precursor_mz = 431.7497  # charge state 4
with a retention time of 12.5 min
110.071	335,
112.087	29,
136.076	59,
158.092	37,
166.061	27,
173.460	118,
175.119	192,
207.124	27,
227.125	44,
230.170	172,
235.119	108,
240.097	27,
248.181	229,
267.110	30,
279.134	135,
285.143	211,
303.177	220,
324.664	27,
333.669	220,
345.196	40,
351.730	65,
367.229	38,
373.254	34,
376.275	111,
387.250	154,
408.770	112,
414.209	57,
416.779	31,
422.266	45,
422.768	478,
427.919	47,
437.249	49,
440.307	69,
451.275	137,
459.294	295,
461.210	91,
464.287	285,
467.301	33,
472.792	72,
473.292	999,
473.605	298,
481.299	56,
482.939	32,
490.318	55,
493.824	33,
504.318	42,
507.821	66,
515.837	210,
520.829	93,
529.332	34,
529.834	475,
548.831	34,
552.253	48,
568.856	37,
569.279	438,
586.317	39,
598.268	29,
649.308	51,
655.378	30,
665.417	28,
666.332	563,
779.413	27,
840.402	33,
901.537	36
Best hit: [TMT6plex]-DK[TMT6plex]AATLPHEQR
Estimated confidence: 0.90
Bond coverage: 9 of 10
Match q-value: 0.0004
Protein match: Alpha- and gamma-adaptin-binding protein p34 (AAGAB, Q6PD74)
Observed mass: 1722.970 Da
What each peak is:
110.071	335 (H immonium),
112.087	29 (R-NH3 immonium),
136.076	59 (unassigned),
158.092	37 (y1-NH3),
166.061	27 (unassigned),
173.460	118 (unassigned),
175.119	192 (y1),
207.124	27 (PH-CO internal),
227.125	44 (unassigned),
230.170	172 (cleaved tag),
235.119	108 (PH internal),
240.097	27 (unassigned),
248.181	229 (unassigned),
267.110	30 (HE internal),
279.134	135 (unassigned),
285.143	211 (y4 2+),
303.177	220 (y2),
324.664	27 (y5-H2O 2+),
333.669	220 (y5 2+),
345.196	40 (b1),
351.730	65 (b2 2+),
367.229	38 (unassigned),
373.254	34 (unassigned),
376.275	111 (unassigned),
387.250	154 (b3 2+),
408.770	112 (unassigned),
414.209	57 (y3-H2O),
416.779	31 (unassigned),
422.266	45 (unassigned),
422.768	478 (b4 2+),
427.919	47 (unassigned),
437.249	49 (unassigned),
440.307	69 (unassigned),
451.275	137 (unassigned),
459.294	295 (unassigned),
461.210	91 (unassigned),
464.287	285 (b5-H2O 2+),
467.301	33 (unassigned),
472.792	72 (unassigned),
473.292	999 (b5 2+),
473.605	298 (unassigned),
481.299	56 (unassigned),
482.939	32 (unassigned),
490.318	55 (unassigned),
493.824	33 (unassigned),
504.318	42 (unassigned),
507.821	66 (unassigned),
515.837	210 (unassigned),
520.829	93 (b6-H2O 2+),
529.332	34 (unassigned),
529.834	475 (b6 2+),
548.831	34 (unassigned),
552.253	48 (y4-NH3),
568.856	37 (unassigned),
569.279	438 (y4),
586.317	39 (unassigned),
598.268	29 (unassigned),
649.308	51 (y5-NH3),
655.378	30 (unassigned),
665.417	28 (unassigned),
666.332	563 (y5),
779.413	27 (y6),
840.402	33 (unassigned),
901.537	36 (unassigned)

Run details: Species: Homo sapiens. Experimental condition: material: sperm from semen; clinical group: normal. Proteins were digested with trypsin. Fragmentation by HCD; spectra measured on Orbitrap Fusion.